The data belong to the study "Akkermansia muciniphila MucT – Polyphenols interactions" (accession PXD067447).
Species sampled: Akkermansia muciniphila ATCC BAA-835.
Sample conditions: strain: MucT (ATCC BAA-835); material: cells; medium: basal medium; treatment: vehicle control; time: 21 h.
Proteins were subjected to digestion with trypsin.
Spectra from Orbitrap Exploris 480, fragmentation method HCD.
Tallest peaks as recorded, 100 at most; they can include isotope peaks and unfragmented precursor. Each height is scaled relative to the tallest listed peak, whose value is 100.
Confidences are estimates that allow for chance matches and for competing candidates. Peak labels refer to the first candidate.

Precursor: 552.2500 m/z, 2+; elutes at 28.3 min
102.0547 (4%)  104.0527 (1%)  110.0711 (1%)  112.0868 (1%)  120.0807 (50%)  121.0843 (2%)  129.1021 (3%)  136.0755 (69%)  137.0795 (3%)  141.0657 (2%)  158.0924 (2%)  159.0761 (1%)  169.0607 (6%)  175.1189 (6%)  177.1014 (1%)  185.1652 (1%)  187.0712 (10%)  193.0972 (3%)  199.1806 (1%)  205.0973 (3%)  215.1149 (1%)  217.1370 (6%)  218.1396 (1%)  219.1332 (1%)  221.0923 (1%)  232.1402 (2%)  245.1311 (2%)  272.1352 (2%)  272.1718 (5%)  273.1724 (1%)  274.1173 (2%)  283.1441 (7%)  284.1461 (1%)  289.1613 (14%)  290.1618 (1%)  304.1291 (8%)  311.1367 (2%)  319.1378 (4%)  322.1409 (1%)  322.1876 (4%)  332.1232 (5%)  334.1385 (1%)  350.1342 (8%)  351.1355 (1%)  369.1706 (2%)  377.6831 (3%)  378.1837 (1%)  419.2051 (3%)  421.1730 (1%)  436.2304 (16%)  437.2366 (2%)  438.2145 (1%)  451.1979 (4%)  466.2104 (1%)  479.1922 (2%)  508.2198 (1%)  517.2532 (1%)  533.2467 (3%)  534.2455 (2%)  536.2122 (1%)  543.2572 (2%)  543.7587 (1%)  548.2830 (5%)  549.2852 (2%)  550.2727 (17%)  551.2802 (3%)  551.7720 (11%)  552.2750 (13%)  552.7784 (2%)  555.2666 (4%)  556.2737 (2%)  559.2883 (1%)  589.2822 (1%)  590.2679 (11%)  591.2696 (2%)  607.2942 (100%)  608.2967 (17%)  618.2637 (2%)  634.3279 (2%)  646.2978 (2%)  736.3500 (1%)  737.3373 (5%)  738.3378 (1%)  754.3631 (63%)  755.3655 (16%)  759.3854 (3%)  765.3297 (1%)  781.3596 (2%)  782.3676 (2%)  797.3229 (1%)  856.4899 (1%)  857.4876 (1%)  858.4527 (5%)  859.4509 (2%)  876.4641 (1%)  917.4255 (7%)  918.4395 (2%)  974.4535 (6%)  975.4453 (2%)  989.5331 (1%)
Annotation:
* 175.1189 = y1
* 232.1402 = y2
* 289.1613 = y3
* 436.2304 = y4
* 550.2727 = y5
* 607.2942 = y6
* 754.3631 = y7
* 377.6831 = y7++
* 917.4255 = y8
* 974.4535 = y9
* 187.0712 = b2
* 350.1342 = b3
* 158.0924 = y1-NH3
* 215.1149 = y2-NH3
* 272.1352 = y3-NH3
* 419.2051 = y4-NH3
* 533.2467 = y5-NH3
* 590.2679 = y6-NH3
* 737.3373 = y7-NH3
* 369.1706 = y7-NH3++
* 169.0607 = b2-H2O
* 332.1232 = b3-H2O
* 479.1922 = b4-H2O
* 536.2122 = b5-H2O
* 797.3229 = b7-H2O
* 102.0547 = a1
* 159.0761 = a2
* 322.1409 = a3
* 177.1014 = FG-CO internal
* 193.0972 = GY-CO internal
* 205.0973 = FG internal
* 221.0923 = GY internal
* 283.1441 = YF-CO internal
* 311.1367 = YF internal
* 319.1378 = FGN internal
* 466.2104 = FGNF internal
* 112.0868 = R-NH3 immonium
* 120.0807 = F immonium
* 136.0755 = Y immonium
* 121.0843 = F immonium iso1
* 137.0795 = Y immonium iso1
* 284.1461 = YF-CO internal iso1
* 290.1618 = y3 iso1
* 351.1355 = b3 iso1
* 378.1837 = y7++ iso1
* 437.2366 = y4 iso1
* 534.2455 = y5-NH3 iso1
* 551.2802 = y5 iso1
* 591.2696 = y6-NH3 iso1
* 608.2967 = y6 iso1
* 738.3378 = y7-NH3 iso1
* 755.3655 = y7 iso1
Candidate: EGYFGNFGGR
Estimated probability: 99%
PTMs: none; Error: +2.0 ppm; Intensity explained: 80%; Bond coverage: 9 of 9; Precursor neutral mass: 1102.485 Da; Order not fixed by the main ion series: none
Looks chimeric with: MIVIEMNPR (2+), giving b2 245.1311, y2 272.1718, y4 517.2532, y5 646.2978, y6 759.3854, y7 858.4527